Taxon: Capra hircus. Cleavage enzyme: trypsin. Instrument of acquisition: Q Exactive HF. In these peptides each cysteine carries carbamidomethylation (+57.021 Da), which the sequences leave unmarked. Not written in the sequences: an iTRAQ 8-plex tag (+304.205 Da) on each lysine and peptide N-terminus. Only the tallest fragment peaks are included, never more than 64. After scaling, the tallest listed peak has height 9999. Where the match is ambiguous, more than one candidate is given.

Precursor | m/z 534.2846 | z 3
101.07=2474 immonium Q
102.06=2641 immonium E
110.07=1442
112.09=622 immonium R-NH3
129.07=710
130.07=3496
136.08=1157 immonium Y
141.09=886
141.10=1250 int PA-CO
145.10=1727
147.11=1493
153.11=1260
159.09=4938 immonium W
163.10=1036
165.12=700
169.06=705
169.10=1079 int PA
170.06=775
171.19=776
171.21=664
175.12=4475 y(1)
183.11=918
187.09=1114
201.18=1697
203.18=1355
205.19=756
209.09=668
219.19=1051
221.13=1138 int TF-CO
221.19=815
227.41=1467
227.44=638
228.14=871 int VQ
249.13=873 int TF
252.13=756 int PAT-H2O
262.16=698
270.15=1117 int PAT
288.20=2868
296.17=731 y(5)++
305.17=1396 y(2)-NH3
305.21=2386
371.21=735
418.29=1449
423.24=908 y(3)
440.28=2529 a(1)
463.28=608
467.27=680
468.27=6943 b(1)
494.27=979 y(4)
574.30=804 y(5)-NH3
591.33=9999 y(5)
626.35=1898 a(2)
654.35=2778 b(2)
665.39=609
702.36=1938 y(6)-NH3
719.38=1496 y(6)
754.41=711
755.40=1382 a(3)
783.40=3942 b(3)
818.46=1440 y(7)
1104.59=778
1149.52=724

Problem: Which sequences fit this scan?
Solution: YWEVQPATFR - very high

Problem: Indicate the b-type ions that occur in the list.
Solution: b1, b2 and b3.

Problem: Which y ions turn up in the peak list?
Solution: y1, y3, y4, y5, y6 and y7.